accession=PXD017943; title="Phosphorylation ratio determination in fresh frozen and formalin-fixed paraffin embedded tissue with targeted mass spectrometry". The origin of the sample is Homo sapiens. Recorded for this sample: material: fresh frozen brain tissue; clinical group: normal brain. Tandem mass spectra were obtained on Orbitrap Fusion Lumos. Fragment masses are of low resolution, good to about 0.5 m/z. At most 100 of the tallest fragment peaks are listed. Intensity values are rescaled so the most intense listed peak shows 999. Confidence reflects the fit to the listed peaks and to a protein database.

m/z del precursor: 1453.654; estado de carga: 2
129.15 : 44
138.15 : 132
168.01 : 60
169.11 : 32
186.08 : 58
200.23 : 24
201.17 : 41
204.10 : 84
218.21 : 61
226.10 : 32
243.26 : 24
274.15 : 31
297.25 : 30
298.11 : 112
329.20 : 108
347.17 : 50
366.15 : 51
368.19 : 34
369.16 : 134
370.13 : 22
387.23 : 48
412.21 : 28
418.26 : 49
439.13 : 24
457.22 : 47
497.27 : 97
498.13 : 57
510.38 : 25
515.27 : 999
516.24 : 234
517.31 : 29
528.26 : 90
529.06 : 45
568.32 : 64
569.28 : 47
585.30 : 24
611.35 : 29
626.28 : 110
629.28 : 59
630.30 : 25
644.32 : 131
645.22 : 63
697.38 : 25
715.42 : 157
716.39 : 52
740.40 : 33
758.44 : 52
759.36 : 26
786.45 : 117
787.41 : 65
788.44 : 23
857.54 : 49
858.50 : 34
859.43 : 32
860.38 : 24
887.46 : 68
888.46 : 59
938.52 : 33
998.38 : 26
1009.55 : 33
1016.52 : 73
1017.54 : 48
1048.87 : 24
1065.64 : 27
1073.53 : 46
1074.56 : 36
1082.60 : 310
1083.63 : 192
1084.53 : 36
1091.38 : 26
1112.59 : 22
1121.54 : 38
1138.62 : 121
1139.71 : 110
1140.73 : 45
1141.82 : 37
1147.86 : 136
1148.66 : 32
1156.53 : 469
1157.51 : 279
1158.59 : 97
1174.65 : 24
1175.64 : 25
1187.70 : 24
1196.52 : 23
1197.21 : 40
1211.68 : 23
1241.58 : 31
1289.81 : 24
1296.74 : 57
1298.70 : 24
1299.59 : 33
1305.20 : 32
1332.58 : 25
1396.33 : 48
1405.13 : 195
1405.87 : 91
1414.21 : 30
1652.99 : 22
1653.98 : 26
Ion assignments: 218.21: y2 +AK; 347.17: y3 +E; 418.26: y4 +A; 515.27: y5 +P; 644.32: y6 +E; 715.42: y7 +A; 786.45: y8 +A; 857.54: y9 +A; 1082.60: y11 +PQ; 1211.68: y12 +E; 329.20: b3 +KAE; 457.22: b5 +GA; 528.26: b6 +A; 629.28: b7 +T; 758.44: b8 +E; 887.46: b9 +E; 1016.52: b10 +E; 1073.53: b11 +G; 1174.65: b12 +T; 129.15: y1-H2O; 201.17: y2-NH3; 497.27: y5-H2O; 626.28: y6-H2O; 697.38: y7-H2O; 1065.64: y11-NH3; 368.19: b4-H2O; 369.16: b4-NH3; 510.38: b6-H2O; 611.35: b7-H2O; 740.40: b8-H2O; 1156.53: b12-H2O; 1147.86: b23-H3PO4²⁺; 1405.13: prec-H3PO4²⁺; 370.13: b4-NH3+i; 516.24: y5+i; 630.30: b7+i; 645.22: y6+i; 716.39: y7+i; 759.36: b8+i; 787.41: y8+i; 858.50: y9+i; 1017.54: b10+i; 1074.56: b11+i; 1083.63: y11+i
Top candidate: KAEGAATEEEGTPKES[+79.9663]EPQAAAEPAEAK [favoured, 70%]; KAEGAATEEEGT[+79.9663]PKESEPQAAAEPAEAK [outside chance, 25%]
Localization is not certain.
Protein's organism: Homo sapiens